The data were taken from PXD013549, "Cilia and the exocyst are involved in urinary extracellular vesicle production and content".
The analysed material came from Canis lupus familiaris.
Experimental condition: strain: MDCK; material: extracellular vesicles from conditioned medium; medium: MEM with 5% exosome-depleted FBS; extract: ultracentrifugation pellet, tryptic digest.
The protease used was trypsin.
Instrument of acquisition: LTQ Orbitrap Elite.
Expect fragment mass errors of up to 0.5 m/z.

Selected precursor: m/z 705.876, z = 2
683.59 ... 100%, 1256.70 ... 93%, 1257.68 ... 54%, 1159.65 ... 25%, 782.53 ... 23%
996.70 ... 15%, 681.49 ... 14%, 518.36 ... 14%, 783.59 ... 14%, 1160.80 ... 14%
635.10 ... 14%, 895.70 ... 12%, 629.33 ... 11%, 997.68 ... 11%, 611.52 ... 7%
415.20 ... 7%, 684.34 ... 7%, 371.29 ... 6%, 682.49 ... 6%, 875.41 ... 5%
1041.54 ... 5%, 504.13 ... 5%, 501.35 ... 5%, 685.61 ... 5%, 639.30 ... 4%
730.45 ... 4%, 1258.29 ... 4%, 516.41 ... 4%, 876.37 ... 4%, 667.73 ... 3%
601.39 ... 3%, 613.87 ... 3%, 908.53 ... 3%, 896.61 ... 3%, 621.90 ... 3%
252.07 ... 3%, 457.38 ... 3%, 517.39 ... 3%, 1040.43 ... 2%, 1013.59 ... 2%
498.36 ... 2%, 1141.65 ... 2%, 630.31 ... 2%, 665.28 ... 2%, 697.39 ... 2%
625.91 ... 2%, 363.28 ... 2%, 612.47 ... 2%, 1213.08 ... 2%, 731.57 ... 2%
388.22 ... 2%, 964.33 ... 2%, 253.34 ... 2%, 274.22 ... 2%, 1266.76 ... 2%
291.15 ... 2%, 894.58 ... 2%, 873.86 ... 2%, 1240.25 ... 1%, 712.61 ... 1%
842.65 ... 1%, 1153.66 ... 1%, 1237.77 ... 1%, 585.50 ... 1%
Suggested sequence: [+57.0215]-PPYTITYFPVR
Assignment confidence: more likely than not, 80%
Other possibilities: anything else (less likely, 20%)
Fragment ions: {"b2": 252.07, "y2": 274.22, "y3": 371.29, "b3": 415.20, "b4-H2O": 498.36, "y4-NH3": 501.35, "b4": 516.41, "y4": 518.36, "a5": 601.39, "b5": 629.33, "b5 isotope": 630.31, "y5": 681.49, "y5 isotope": 682.49, "b6": 730.45, "b6 isotope": 731.57, "y6": 782.53, "y6 isotope": 783.59, "b7-H2O": 875.41, "b7-H2O isotope": 876.37, "y7": 895.70, "y7 isotope": 896.61, "y8": 996.70, "y8 isotope": 997.68, "b8": 1040.43, "y9-H2O": 1141.65, "y9": 1159.65, "y9 isotope": 1160.80, "y10": 1256.70, "y10 isotope": 1257.68}